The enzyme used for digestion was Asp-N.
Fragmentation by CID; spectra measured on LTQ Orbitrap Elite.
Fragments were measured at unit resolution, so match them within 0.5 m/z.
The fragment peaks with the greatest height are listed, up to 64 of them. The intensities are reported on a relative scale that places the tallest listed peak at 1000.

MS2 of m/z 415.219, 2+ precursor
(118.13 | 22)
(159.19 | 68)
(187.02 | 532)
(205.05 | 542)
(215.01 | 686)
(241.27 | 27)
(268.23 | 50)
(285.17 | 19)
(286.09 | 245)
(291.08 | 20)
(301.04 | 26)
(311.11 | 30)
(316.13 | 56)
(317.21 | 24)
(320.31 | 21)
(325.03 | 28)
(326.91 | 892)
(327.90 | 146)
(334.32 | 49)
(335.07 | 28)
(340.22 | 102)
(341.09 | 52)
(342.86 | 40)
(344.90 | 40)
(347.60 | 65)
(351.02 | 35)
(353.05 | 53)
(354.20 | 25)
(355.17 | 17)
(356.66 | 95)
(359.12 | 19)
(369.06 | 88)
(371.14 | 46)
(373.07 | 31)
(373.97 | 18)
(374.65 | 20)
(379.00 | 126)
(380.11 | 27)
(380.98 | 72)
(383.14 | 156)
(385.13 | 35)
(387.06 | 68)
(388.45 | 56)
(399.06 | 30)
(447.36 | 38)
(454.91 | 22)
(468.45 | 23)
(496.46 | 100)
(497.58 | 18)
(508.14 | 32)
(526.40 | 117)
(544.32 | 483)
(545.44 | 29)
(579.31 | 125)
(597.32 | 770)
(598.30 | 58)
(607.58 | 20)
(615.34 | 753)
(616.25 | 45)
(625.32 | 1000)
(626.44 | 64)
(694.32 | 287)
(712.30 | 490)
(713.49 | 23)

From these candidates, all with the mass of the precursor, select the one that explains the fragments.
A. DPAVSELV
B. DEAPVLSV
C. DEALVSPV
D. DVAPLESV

Select D (DVAPLESV).

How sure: 99%
Interpreted peaks:
* 118.13 = y1
* 187.02 = a2
* 205.05 = y2
* 215.01 = b2
* 286.09 = b3
* 316.13 = y3-H2O
* 383.14 = b4
* 544.32 = y5
* 545.44 = y5 isotope
* 615.34 = y6
* 616.25 = y6 isotope
* 625.32 = b6
* 626.44 = b6 isotope
* 694.32 = b7-H2O
* 712.30 = b7
* 713.49 = b7 isotope